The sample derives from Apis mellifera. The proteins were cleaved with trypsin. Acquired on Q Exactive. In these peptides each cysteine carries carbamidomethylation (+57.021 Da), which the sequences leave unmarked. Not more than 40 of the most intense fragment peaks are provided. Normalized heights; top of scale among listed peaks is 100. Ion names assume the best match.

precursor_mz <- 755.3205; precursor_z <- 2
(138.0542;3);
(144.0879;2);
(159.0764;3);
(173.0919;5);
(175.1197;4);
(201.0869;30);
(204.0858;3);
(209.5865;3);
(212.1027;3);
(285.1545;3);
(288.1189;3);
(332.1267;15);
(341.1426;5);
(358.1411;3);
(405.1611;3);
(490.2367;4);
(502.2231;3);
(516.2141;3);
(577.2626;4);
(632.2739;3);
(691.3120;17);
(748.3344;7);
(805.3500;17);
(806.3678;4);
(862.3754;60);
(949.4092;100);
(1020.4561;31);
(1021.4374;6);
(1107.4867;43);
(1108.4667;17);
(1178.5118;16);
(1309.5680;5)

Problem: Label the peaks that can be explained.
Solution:
175.1197,y1 +R
490.2367,y6
577.2626,y7 +S
691.3120,y9 +GG
748.3344,y10 +G
805.3500,y11 +G
862.3754,y12 +G
949.4092,y13 +S
1020.4561,y14 +A
1107.4867,y15 +S
1178.5118,y16 +A
1309.5680,y17 +M
201.0869,b2 +AE
332.1267,b3 +M
173.0919,a2
159.0764,AS internal

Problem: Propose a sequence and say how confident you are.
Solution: AEMASASGGGGGSGGGGSR (99%)

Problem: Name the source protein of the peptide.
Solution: Heterogeneous nuclear ribonucleoprotein A1, A2/B1 homolog isoform X1 (552027, A0A7M7GPH2), residues 187 to 205.